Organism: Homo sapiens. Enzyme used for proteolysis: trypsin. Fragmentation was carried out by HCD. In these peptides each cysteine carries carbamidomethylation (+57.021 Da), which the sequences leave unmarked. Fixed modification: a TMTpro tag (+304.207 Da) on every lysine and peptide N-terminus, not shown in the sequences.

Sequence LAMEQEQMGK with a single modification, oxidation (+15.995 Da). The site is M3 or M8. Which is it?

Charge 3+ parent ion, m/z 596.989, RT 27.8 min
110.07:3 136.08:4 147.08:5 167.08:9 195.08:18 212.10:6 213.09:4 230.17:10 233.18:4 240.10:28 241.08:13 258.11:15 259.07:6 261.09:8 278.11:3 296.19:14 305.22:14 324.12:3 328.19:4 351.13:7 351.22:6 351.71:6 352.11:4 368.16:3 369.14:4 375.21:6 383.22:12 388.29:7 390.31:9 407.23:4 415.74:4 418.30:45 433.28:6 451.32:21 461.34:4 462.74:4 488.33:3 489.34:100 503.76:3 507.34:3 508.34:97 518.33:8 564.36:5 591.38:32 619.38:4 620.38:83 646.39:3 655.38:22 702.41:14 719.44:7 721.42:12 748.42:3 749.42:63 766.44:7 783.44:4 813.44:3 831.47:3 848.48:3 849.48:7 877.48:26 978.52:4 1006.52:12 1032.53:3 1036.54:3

Looking at b3 at 620.38, b4 at 749.42 and b5 at 877.48, the match is with M8, not with M3. Site: M8. Peptide: LAMEQEQM[Oxidation]GK.

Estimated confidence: very strong, 99%
Ion assignments: 240.10 = internal EQ-H2O; 258.11 = internal EQ; 261.09 = internal ME; 296.19 = y3-CH4SO++; 305.22 = whole tag; 328.19 = y3++; 390.31 = a1; 418.30 = b1; 451.32 = y1; 461.34 = a2; 489.34 = b2; 508.34 = y2; 591.38 = y3-CH4SO; 620.38 = b3; 655.38 = y3; 719.44 = y4-CH4SO; 721.42 = a4; 749.42 = b4; 783.44 = y4; 848.48 = y5-CH4SO; 849.48 = a5; 877.48 = b5; 978.52 = a6; 1006.52 = b6